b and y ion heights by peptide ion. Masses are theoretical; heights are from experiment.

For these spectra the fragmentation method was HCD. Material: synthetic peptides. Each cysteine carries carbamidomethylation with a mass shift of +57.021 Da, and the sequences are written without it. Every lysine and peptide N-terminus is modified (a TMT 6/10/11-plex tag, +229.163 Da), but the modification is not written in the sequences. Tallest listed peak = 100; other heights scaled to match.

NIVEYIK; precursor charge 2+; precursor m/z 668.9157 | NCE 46
344.213	100	b1
376.276	29	y1
457.297	42	b2
489.360	12	y2
556.366	20	b3
652.423	9	y3
685.408	27	b4
781.466	5	y4
848.472	4	b5
880.534	3	y5

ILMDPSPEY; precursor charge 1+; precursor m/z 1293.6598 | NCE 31
343.254	17	b1
408.177	10	y3
456.338	21	b2
495.209	1	y4
587.379	12	b3
592.261	3	y5
702.406	100	b4
707.288	1	y6
799.459	4	b5
886.491	13	b6
1112.586	5	b8

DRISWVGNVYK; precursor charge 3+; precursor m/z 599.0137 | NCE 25
251.153	7	b2(2+)
270.173	5	y2(2+)
307.695	3	b3(2+)
319.707	3	y3(2+)
345.197	7	b1
351.211	7	b4(2+)
376.276	34	y1
444.250	12	b5(2+)
493.785	24	b6(2+)
522.295	18	b7(2+)
539.339	100	y2
579.317	54	b8(2+)
628.851	78	b9(2+)
638.407	21	y3
710.383	12	b10(2+)
752.450	12	y4
809.472	35	y5
908.540	8	y6
986.562	7	b6
1043.583	8	b7
1157.626	9	b8

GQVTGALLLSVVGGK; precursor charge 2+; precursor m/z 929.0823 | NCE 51
287.192	58	b1
376.276	11	y1
415.250	100	b2
433.297	8	y2
490.319	18	y3
514.319	31	b3
589.387	9	y4
615.366	26	b4
672.388	60	b5
688.456	2	y5
743.425	65	b6
775.488	2	y6
856.509	25	b7
969.593	7	b8
1082.677	2	b9

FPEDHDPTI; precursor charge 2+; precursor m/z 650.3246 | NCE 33
233.150	13	y2
330.202	50	y3
377.239	15	b1
428.214	16	b5(2+)
445.229	5	y4
485.727	100	b6(2+)
534.253	12	b7(2+)
582.288	3	y5
584.777	13	b8(2+)
603.334	8	b3
697.315	1	y6
718.361	30	b4
855.420	12	b5
923.411	2	y8
970.447	55	b6

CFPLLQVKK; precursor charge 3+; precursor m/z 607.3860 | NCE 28
367.270	15	y2(2+)
376.276	29	y1
390.201	44	b1
416.805	19	y3(2+)
480.834	29	y4(2+)
537.269	39	b2
537.376	18	y5(2+)
642.444	100	y7(2+)
715.979	42	y8(2+)
722.941	25	b8(2+)
733.534	13	y2
747.406	15	b4
860.490	9	b5

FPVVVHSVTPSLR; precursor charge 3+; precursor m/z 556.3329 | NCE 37
175.119	20	y1
377.239	28	b1
448.751	15	y8(2+)
454.781	9	b6(2+)
472.288	15	y4
474.291	4	b2
498.285	10	y9(2+)
547.832	2	b8(2+)
573.360	60	b3
645.880	2	y12(2+)
672.428	100	b4
690.398	3	b11(2+)
759.436	79	y7
771.497	63	b5
896.495	34	y8
995.563	6	y9

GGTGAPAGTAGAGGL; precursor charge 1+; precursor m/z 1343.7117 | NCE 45
132.102	4	y1
189.123	4	y2
246.145	2	y3
287.192	23	b1
344.213	25	b2
445.261	52	b3
502.282	100	b4
573.319	43	b5
670.372	4	b6
741.409	5	b7
798.431	4	b8
899.478	2	b9

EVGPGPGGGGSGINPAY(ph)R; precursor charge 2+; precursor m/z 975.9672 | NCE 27
175.119	29	y1
359.213	56	b1
418.149	10	y2
458.281	100	b2
515.303	68	b3
586.238	56	y4
669.377	35	b5
700.281	35	y5
718.820	13	y15(2+)
747.330	11	y16(2+)
796.865	23	y17(2+)
823.451	13	b7
870.387	13	y7
880.473	8	b8
937.494	11	b9
957.419	8	y8
994.516	7	b10
1014.440	10	y9
1081.548	11	b11
1128.483	7	y11
1138.569	7	b12
1251.653	20	b13
1282.558	25	y13
1339.579	11	y14
1365.696	37	b14
1436.632	34	y15
1493.653	34	y16
1533.786	6	b16
1592.722	18	y17
1776.816	9	b17

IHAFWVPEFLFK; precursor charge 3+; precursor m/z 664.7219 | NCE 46
240.660	48	b2(2+)
262.176	4	y2(2+)
276.179	30	b3(2+)
343.254	57	b1
349.713	11	b4(2+)
376.276	57	y1
442.753	7	b5(2+)
480.313	86	b2
492.287	9	b6(2+)
523.344	94	y2
551.350	100	b3
636.428	28	y3
698.419	74	b4
783.497	22	y4
884.498	11	b5
912.539	8	y5
1009.592	14	y6